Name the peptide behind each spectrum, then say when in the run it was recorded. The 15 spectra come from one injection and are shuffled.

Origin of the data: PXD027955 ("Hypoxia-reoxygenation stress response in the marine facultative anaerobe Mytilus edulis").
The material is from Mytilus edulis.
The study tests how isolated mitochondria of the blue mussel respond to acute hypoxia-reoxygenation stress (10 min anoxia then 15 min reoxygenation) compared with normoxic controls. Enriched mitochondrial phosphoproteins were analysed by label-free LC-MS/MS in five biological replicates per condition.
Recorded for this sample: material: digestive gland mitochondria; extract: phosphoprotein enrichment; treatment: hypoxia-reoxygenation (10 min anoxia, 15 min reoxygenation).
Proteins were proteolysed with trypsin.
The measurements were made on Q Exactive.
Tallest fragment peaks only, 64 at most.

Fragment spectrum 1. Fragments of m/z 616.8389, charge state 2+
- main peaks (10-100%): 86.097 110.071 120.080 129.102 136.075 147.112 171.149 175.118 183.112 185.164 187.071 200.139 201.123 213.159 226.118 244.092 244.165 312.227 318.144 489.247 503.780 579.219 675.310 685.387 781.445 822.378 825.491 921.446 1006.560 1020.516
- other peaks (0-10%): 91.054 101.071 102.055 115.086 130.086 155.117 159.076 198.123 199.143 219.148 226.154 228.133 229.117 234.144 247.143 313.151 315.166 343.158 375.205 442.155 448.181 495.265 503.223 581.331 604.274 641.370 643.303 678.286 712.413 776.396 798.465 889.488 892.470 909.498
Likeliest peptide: VLVVFADNMPK (confidence 99%)
Identified fragments:
y1: 147.11
y2: 244.17
y3: 375.21
y4: 489.25
y5: 604.27
y6: 675.31
y7: 822.38
y8: 921.45
y9: 1020.52
b2: 213.16
b3: 312.23
y1-H2O: 129.10
y1-NH3: 130.09
y2-H2O: 226.15
a2: 185.16
int(AD-CO): 159.08
int(VV-CO): 171.15
int(AD): 187.07
int(VV): 199.14
int(VF-CO): 219.15
int(VF): 247.14
int(FADN): 448.18
imm(L/I): 86.10
imm(F): 120.08
tR = 92.1 min

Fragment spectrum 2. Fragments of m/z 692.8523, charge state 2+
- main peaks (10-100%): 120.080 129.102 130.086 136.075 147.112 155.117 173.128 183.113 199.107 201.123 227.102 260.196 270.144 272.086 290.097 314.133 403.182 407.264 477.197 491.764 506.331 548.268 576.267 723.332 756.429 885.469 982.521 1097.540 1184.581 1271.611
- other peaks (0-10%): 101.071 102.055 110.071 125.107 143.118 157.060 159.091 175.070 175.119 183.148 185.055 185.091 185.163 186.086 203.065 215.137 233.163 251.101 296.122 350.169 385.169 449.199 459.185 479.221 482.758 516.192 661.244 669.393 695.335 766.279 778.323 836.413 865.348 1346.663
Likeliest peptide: LSSDPESYVFLK (confidence 99%)
Identified fragments:
y1: 147.11
y2: 260.20
y3: 407.26
y4: 506.33
y5: 669.39
y6: 756.43
y7: 885.47
y8: 982.52
y8^2: 491.76
y9: 1097.54
y10: 1184.58
y11: 1271.61
b2: 201.12
b4: 403.18
y1-H2O: 129.10
y1-NH3: 130.09
y8-H2O^2: 482.76
b2-H2O: 183.11
b3-H2O: 270.14
b4-H2O: 385.17
a2: 173.13
int(SS-H2O): 157.06
int(SS): 175.07
int(SD-H2O): 185.06
int(PE-CO): 199.11
int(SD): 203.07
int(PE): 227.10
int(SY): 251.10
int(SSD-H2O): 272.09
int(SSD): 290.10
int(PES-H2O): 296.12
int(PES): 314.13
int(SYV): 350.17
int(PESY): 477.20
int(PESYV): 576.27
int(PESYVF): 723.33
imm(E): 102.06
imm(F): 120.08
imm(Y): 136.08
tR = 102.1 min

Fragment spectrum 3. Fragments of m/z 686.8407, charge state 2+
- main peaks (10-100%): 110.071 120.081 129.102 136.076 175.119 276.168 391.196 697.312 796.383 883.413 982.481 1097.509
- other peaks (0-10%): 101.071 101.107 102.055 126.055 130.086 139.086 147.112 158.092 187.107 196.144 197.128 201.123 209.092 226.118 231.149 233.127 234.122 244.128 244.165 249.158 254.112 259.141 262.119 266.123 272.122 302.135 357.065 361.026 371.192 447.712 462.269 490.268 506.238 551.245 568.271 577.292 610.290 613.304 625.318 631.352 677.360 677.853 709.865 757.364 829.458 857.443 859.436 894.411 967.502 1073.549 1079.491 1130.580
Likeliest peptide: FKDVSVEYETR (confidence 99%)
Identified fragments:
y1: 175.12
y4: 568.27
y5: 697.31
y6: 796.38
y7: 883.41
y8: 982.48
y10^2: 613.30
b2: 276.17
b3: 391.20
b4: 490.27
b5: 577.29
b9: 1097.51
y1-NH3: 158.09
y4-NH3: 551.25
b2-NH3: 259.14
b9-H2O: 1079.49
a4: 462.27
int(VS): 187.11
int(KD): 244.13
int(DVS): 302.14
imm(K): 101.11
imm(E): 102.06
imm(F): 120.08
imm(Y): 136.08
tR = 50.4 min

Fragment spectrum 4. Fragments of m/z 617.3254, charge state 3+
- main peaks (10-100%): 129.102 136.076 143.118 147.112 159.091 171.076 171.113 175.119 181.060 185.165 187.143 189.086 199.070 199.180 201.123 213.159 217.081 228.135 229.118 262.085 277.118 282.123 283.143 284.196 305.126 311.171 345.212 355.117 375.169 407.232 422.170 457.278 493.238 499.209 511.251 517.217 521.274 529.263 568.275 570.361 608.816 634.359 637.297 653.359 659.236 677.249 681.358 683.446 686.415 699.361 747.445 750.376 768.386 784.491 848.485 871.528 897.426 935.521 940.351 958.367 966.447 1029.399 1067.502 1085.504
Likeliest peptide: EGDKVGLSESTLLNM[Oxidation]LK (confidence 99%)
Identified fragments:
y1: 147.11
y3: 407.23
y4: 521.27
y5: 634.36
y6: 747.45
y7: 848.49
y8: 935.52
b5: 529.26
b7: 699.36
b12^2: 608.82
y1-H2O: 129.10
y4-CH4SO: 457.28
y5-CH4SO: 570.36
y6-CH4SO: 683.45
y7-CH4SO: 784.49
y8-CH4SO: 871.53
b5-H2O: 511.25
b6-H2O: 568.28
b7-H2O: 681.36
b8-H2O: 768.39
b9-H2O: 897.43
b11-H2O: 1085.50
int(LNM[Oxidation]): 375.17
tR = 95.8 min

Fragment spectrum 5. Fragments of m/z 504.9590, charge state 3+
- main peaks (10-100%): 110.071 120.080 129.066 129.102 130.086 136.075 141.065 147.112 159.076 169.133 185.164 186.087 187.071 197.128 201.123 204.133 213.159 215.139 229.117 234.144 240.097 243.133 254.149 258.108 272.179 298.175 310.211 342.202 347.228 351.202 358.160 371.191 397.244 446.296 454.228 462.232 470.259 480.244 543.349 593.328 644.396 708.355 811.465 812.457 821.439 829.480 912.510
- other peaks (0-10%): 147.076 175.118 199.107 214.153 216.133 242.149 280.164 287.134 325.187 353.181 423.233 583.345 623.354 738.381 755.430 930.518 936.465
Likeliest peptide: VLEQLTGQTPVLSK (confidence 99%)
Identified fragments:
y1: 147.11
y2: 234.14
y3: 347.23
y4: 446.30
y5: 543.35
y5^2: 272.18
y6: 644.40
y8: 829.48
y9: 930.52
b2: 213.16
b3: 342.20
b4: 470.26
b5: 583.35
y1-H2O: 129.10
y1-NH3: 130.09
y2-H2O: 216.13
y4-NH3^2: 215.14
y7-NH3: 755.43
y8-H2O: 811.47
y8-NH3: 812.46
y9-H2O: 912.51
a2: 185.16
int(TG-H2O): 141.07
int(TG): 159.08
int(PV-CO): 169.13
int(GQ): 186.09
int(PV): 197.13
int(TP): 199.11
int(LS): 201.12
int(QL-CO): 214.15
int(EQ-H2O): 240.10
int(QL): 242.15
int(LE): 243.13
int(EQ): 258.11
int(TPV-H2O): 280.16
int(TGQ): 287.13
int(TPV): 298.18
int(PVL): 310.21
int(LEQ-H2O): 353.18
int(LEQ): 371.19
int(PVLS): 397.24
tR = 86.3 min

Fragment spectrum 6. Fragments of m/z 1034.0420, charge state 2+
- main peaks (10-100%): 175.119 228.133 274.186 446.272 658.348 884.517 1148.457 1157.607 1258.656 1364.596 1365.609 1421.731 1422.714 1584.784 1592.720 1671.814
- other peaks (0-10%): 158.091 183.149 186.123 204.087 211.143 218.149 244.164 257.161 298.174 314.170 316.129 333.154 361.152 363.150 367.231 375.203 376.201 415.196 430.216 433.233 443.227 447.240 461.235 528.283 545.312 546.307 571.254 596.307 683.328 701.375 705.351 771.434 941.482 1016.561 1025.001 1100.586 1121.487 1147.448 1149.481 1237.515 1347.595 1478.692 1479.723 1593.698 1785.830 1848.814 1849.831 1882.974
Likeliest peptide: GKPLSYYTGSELLPDTVAR (confidence 99%)
Identified fragments:
y1: 175.12
y4: 446.27
y6: 658.35
y7: 771.43
y8: 884.52
y10: 1100.59
y11: 1157.61
y12: 1258.66
y13: 1421.73
y14: 1584.78
y15: 1671.81
y17^2: 941.48
b2: 186.12
y1-NH3: 158.09
int(PLS): 298.17
int(PLSY): 461.24
tR = 88.3 min

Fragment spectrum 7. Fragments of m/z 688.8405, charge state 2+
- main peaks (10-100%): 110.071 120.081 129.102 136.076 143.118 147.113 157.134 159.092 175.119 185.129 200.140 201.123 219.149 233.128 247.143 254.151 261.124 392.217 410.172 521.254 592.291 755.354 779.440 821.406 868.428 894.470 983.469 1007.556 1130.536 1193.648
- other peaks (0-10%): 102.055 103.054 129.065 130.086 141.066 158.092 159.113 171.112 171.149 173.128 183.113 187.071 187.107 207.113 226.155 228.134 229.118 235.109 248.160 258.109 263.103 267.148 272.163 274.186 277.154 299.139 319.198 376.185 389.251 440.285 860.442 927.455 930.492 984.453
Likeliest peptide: VFFDLYASDATK (confidence 99%)
Identified fragments:
y1: 147.11
y2: 248.16
y3: 319.20
y5: 521.25
y6: 592.29
y7: 755.35
y8: 868.43
y9: 983.47
y10: 1130.54
b2: 247.14
y1-H2O: 129.10
y1-NH3: 130.09
a2: 219.15
int(DA): 187.07
int(DL-CO): 201.12
int(YA-CO): 207.11
int(DL): 229.12
int(YA): 235.11
int(FD): 263.10
int(LY): 277.15
int(FDL): 376.19
int(FFD): 410.17
imm(F): 120.08
imm(Y): 136.08
tR = 114.7 min

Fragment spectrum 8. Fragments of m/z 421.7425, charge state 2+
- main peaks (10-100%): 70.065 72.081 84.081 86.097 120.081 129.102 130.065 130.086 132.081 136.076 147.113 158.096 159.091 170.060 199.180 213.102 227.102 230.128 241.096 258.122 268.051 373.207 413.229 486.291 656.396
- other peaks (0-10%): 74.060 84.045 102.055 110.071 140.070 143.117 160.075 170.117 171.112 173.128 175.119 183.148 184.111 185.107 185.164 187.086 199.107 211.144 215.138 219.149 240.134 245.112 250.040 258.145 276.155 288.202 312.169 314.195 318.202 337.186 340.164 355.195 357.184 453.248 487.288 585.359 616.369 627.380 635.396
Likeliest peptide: WAVLPEK (confidence 99%)
Identified fragments:
y1: 147.11
y2: 276.16
y3: 373.21
y4: 486.29
y5: 585.36
y6: 656.40
b2: 258.12
y1-H2O: 129.10
y1-NH3: 130.09
y2-H2O: 258.15
y3-H2O: 355.20
a2: 230.13
p-NH3^2: 413.23
int(AV-CO): 143.12
int(AV): 171.11
int(LP-CO): 183.15
int(PE-CO): 199.11
int(LP): 211.14
int(PE): 227.10
imm(P): 70.07
imm(V): 72.08
imm(E-H2O): 84.05
imm(K-NH3): 84.08
imm(L/I): 86.10
imm(E): 102.06
imm(W): 159.09
tR = 67.3 min

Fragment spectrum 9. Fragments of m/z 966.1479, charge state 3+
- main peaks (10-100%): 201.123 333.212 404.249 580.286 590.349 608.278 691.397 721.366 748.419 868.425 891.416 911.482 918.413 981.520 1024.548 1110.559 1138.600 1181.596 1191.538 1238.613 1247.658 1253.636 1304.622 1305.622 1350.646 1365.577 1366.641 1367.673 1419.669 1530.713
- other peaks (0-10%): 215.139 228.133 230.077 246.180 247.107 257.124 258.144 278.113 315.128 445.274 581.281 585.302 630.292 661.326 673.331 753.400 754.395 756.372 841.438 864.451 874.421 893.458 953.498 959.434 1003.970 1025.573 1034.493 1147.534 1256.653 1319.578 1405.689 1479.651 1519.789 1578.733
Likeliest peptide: DIQNHLFIEAGQYNDNLYGTSVASVK (confidence 90%)
Identified fragments:
y2: 246.18
y3: 333.21
y4: 404.25
y6: 590.35
y7: 691.40
y8: 748.42
y9: 911.48
y11: 1138.60
y12: 1253.64
y13: 1367.67
b5: 608.28
b6: 721.37
b7: 868.43
b8: 981.52
b9: 1110.56
b10: 1181.60
b11: 1238.61
y9-H2O: 893.46
y13-NH3: 1350.65
b13-H2O^2: 756.37
b25-H2O^2: 1366.64
a2: 201.12
a5: 580.29
int(NL): 228.13
int(ND): 230.08
int(AGQ): 257.12
int(SVA): 258.14
int(YN): 278.11
tR = 111.1 min

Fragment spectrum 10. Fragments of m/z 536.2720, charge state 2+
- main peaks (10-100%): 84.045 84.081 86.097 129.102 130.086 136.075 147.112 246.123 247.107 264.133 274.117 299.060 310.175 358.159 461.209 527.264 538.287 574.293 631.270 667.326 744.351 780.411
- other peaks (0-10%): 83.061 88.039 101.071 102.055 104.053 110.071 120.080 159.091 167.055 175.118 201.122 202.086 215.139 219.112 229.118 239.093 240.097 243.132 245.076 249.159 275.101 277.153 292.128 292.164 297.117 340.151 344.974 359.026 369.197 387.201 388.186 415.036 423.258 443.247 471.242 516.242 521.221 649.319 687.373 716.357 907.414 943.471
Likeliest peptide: QYLEDLYK (confidence 99%)
Identified fragments:
y1: 147.11
y2: 310.18
y3: 423.26
y4: 538.29
y5: 667.33
y6: 780.41
y7: 943.47
b2: 292.13
y1-H2O: 129.10
y1-NH3: 130.09
y2-H2O: 292.16
y5-H2O: 649.32
b2-H2O: 274.12
b2-NH3: 275.10
b3-H2O: 387.20
b3-NH3: 388.19
b4-H2O: 516.24
b5-H2O: 631.27
b6-H2O: 744.35
b7-H2O: 907.41
a1: 101.07
a2: 264.13
p-H2O^2: 527.26
int(DL-CO): 201.12
int(LE-CO): 215.14
int(DL): 229.12
int(LE): 243.13
int(ED): 245.08
int(YL-CO): 249.16
int(YL): 277.15
int(LED-H2O): 340.15
int(LED): 358.16
int(LEDL): 471.24
int(YLED): 521.22
imm(E-H2O): 84.05
imm(K-NH3): 84.08
imm(L/I): 86.10
imm(D): 88.04
imm(E): 102.06
imm(Y): 136.08
tR = 80.5 min

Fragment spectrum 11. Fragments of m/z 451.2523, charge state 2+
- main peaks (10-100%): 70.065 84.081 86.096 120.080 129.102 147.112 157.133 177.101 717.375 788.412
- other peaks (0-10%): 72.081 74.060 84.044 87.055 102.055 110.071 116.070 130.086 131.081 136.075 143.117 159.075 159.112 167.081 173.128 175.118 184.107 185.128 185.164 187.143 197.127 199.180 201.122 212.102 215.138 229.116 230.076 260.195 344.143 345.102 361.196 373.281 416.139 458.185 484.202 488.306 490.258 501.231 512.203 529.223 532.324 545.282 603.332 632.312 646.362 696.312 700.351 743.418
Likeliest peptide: LANDDLLK (confidence 99%)
Identified fragments:
y1: 147.11
y2: 260.20
y3: 373.28
y4: 488.31
y5: 603.33
y6: 717.38
y7: 788.41
b2: 185.13
b5: 529.22
y1-H2O: 129.10
y1-NH3: 130.09
y6-NH3: 700.35
a2: 157.13
a5: 501.23
int(DL-CO): 201.12
int(DL): 229.12
int(ND): 230.08
int(DDL): 344.14
int(NDD): 345.10
int(ANDD): 416.14
int(NDDL): 458.19
imm(K-NH3): 84.08
imm(L/I): 86.10
imm(N): 87.06
tR = 55.1 min

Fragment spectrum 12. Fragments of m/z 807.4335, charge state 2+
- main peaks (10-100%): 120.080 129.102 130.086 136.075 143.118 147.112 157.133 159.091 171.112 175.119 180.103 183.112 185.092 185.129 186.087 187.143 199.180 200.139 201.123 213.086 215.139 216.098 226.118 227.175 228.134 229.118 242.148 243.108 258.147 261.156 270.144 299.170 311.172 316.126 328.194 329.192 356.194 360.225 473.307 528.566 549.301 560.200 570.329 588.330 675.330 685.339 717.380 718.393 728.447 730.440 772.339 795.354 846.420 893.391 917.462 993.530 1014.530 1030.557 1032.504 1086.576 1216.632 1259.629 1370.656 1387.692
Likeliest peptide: IIQGGIWEEDLVNK (confidence 99%)
Identified fragments:
y1: 147.11
y2: 261.16
y3: 360.23
y4: 473.31
y5: 588.33
y6: 717.38
y7: 846.42
y8: 1032.50
y11: 1259.63
y12: 1387.69
b2: 227.18
y1-H2O: 129.10
y1-NH3: 130.09
y5-H2O: 570.33
y12-NH3: 1370.66
y12-H2O^2: 685.34
a2: 199.18
int(GGI): 228.13
int(QGG): 243.11
int(IQG): 299.17
int(IQGG): 356.19
int(WEED): 560.20
imm(W): 159.09
tR = 99.3 min

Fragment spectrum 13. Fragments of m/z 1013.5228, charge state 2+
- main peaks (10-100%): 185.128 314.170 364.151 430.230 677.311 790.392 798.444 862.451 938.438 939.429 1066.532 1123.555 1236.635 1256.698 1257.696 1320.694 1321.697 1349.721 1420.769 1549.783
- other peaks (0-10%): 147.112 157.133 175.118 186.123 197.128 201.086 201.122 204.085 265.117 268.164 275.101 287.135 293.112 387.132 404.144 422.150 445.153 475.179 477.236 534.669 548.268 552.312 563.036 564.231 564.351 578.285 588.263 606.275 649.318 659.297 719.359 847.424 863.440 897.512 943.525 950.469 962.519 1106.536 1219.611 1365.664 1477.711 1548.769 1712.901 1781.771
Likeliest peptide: ALEYEALIGKPC[Carbamidomethyl]EITYR (confidence 99%)
Identified fragments:
y1: 175.12
y4: 552.31
y7: 938.44
y8: 1066.53
y9: 1123.56
y10: 1236.64
y11: 1349.72
y12: 1420.77
b2: 185.13
b3: 314.17
b4: 477.24
b5: 606.28
b6: 677.31
b7: 790.39
y9-NH3: 1106.54
y10-NH3: 1219.61
b5-H2O: 588.26
b6-H2O: 659.30
a2: 157.13
a6: 649.32
int(GK): 186.12
int(EA): 201.09
int(TY): 265.12
int(EY-H2O): 275.10
int(EY): 293.11
int(YEA): 364.15
int(PC[Carbamidomethyl]E): 387.13
tR = 96.2 min

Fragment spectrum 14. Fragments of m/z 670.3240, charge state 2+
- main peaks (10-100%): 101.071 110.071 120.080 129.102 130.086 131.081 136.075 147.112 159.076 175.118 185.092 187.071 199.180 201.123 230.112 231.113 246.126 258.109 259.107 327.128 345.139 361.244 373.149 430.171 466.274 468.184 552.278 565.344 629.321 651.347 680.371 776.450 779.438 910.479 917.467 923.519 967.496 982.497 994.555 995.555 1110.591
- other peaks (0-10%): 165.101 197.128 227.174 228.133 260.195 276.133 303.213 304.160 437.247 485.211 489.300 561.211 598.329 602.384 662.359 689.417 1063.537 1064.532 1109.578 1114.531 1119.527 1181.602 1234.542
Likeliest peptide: [Gln->pyro-Glu]-QFNGMVDVYRK (confidence 99%)
Identified fragments:
y1: 147.11
y2: 303.21
y3: 466.27
y4: 565.34
y5: 680.37
y6: 779.44
y7: 910.48
y8: 967.50
b2: 259.11
b3: 373.15
b4: 430.17
b5: 561.21
y1-H2O: 129.10
y1-NH3: 130.09
y5-H2O: 662.36
y9-H2O: 1063.54
a2: 231.11
imm(Q): 101.07
imm(F): 120.08
imm(Y): 136.08
y9-H2O iso1: 1064.53
tR = 89.5 min

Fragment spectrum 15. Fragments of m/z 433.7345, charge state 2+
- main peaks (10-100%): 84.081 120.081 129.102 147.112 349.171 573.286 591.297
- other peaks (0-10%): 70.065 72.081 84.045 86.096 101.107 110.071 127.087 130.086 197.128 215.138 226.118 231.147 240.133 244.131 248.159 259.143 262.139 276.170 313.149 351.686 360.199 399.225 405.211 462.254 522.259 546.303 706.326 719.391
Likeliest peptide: FKEISDK (confidence 99%)
Identified fragments:
y1: 147.11
y2: 262.14
y3: 349.17
y4: 462.25
y5: 591.30
y6: 719.39
y6^2: 360.20
b2: 276.17
b3: 405.21
y1-H2O: 129.10
y1-NH3: 130.09
y2-H2O: 244.13
y5-H2O: 573.29
y6-NH3^2: 351.69
b2-NH3: 259.14
imm(E-H2O): 84.05
imm(K-NH3): 84.08
imm(L/I): 86.10
imm(K): 101.11
imm(F): 120.08
tR = 16.8 min